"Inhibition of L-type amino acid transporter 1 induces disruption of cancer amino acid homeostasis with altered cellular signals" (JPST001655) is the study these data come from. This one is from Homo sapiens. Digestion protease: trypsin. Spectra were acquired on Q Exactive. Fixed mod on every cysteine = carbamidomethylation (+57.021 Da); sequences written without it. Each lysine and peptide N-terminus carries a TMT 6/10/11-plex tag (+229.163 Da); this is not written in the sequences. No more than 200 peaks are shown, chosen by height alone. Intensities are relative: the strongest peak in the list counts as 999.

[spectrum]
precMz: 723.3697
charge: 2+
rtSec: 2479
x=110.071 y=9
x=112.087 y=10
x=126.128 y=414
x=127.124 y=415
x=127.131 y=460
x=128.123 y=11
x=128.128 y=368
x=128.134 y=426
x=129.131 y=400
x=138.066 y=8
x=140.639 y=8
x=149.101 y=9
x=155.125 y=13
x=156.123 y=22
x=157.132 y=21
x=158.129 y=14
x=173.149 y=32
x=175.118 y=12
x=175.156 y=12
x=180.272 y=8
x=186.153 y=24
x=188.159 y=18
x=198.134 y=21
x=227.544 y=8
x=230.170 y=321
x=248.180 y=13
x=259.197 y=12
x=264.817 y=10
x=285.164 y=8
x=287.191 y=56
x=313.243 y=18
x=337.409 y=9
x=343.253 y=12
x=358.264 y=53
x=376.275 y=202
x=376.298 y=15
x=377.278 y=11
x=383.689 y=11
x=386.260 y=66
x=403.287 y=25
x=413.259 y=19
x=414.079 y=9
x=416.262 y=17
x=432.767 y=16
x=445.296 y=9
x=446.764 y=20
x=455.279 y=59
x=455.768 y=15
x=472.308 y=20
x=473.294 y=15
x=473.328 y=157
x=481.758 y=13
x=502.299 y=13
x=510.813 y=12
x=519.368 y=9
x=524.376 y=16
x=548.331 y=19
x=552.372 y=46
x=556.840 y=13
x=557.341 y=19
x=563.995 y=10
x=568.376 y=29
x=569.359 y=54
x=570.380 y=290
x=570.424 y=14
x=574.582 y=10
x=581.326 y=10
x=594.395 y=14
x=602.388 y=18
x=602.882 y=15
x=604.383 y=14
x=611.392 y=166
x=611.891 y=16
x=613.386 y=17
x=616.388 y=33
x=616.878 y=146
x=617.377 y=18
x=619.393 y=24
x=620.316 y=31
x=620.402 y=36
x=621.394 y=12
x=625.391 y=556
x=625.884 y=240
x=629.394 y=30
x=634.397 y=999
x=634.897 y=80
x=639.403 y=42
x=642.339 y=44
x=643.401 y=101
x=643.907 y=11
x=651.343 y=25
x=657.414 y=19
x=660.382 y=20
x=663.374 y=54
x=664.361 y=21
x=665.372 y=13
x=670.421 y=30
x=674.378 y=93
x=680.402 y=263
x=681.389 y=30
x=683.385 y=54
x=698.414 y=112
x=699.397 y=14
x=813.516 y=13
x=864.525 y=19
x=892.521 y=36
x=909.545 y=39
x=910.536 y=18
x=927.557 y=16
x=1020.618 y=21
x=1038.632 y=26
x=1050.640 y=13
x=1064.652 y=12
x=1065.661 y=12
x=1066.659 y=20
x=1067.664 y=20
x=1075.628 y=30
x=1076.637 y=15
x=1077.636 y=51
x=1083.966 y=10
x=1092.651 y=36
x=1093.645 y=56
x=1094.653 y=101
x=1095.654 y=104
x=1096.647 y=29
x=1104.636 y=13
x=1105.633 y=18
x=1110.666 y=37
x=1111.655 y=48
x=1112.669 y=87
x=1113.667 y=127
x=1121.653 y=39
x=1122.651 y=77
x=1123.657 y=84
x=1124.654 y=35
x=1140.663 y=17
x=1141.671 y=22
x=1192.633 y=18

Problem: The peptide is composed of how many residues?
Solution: Residues: 8.

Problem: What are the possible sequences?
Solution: GVS[Phospho]RS[Phospho]PPK (very high)

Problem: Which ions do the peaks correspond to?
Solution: immonium R-NH3 at 112.087, reporter at 126.128, reporter at 127.124, reporter at 127.131, reporter at 128.123, reporter at 128.128, reporter at 128.134, reporter at 129.131, tag ion at 230.170, a1 at 259.197, b1 at 287.191, a2 at 358.264, y1 at 376.275, y1 iso1 at 377.278, b2 at 386.260, b3-H3PO4 at 455.279, y2 at 473.328, y6-H3PO4^2 at 481.758, y3-H2O at 552.372, y3 at 570.380, y4-H3PO4 at 639.403, precursor-H3PO4^2 at 674.378

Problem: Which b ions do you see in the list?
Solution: b1 and b2.

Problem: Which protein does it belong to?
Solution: Smad nuclear-interacting protein 1 (SNIP1, Q8TAD8), residues 72 to 79.